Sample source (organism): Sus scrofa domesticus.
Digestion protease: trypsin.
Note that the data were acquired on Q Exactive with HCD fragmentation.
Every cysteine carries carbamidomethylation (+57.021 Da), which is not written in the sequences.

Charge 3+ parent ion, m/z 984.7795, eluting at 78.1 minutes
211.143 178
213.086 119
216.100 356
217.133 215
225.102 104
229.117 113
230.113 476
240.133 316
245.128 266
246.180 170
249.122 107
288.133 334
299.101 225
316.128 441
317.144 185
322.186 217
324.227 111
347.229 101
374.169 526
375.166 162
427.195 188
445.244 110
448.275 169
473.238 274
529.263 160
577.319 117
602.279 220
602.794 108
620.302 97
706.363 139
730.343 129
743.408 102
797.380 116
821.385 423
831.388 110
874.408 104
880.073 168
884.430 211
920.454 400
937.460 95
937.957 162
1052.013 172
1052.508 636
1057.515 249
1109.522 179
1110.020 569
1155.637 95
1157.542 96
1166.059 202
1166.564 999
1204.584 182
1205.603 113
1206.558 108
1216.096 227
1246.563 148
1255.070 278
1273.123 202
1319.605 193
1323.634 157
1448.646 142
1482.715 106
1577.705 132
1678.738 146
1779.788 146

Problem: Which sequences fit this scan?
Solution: WEKPFEVEQTTEEDFHVDEETTVK
How sure: 90%

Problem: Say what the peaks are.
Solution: 246.180 [y2]; 347.229 [y3]; 448.275 [y4]; 577.319 [y5]; 706.363 [y6]; 821.385 [y7]; 920.454 [y8]; 1057.515 [y9]; 529.263 [y9++]; 1204.584 [y10]; 602.794 [y10++]; 1319.605 [y11]; 1448.646 [y12]; 1577.705 [y13]; 1678.738 [y14]; 1779.788 [y15]; 1255.070 [y21++]; 316.128 [b2]; 1246.563 [y21-NH3++]; 427.195 [b3-NH3]; 288.133 [a2]; 374.169 [PFE internal]; 473.238 [PFEV internal]; 602.279 [PFEVE internal]; 730.343 [PFEVEQ internal]

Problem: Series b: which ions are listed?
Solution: b2.

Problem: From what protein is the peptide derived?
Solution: Alpha-1-antitrypsin (SERPINA1, P50447), residues 221 to 244; number of other genes with the same peptide: 1.

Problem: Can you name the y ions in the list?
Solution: y2, y3, y4, y5, y6, y7, y8, y9, y10, y11, y12, y13, y14, y15 and y21.